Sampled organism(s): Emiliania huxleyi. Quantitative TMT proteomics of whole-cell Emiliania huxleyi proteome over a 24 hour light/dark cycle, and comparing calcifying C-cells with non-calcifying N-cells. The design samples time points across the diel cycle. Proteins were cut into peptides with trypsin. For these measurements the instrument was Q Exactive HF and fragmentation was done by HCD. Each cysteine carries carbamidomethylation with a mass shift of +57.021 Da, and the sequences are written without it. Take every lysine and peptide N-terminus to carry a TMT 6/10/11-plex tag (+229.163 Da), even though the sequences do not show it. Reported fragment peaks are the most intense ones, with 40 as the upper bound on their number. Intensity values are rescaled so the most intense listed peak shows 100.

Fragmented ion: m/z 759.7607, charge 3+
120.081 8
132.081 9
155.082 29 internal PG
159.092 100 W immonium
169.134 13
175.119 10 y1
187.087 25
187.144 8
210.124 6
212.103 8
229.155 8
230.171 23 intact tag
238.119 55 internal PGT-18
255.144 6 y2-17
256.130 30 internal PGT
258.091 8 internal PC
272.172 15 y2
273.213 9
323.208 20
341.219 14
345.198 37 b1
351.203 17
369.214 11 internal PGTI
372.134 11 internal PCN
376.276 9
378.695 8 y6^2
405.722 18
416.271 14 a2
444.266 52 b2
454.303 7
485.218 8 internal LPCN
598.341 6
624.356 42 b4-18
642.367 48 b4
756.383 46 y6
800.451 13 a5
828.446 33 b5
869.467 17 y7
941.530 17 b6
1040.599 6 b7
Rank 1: DVPTWLVPGTILPCNLPR
Probability: 99%
Mods: only the fixed ones | Elemental formula: C102[13C]4H170N25[15N]O27S | Mass error: +2.1 ppm | Explained intensity: 77% | Bond coverage: 10 of 17 | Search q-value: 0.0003 | Source protein: hydroxymethylbilane synthase (EMIHUDRAFT_423968, R1D641) | Location: 122-139 | Neutral mass: 2276.260 Da | Order taken from the database: P3-T4, P8-I11, P13-L16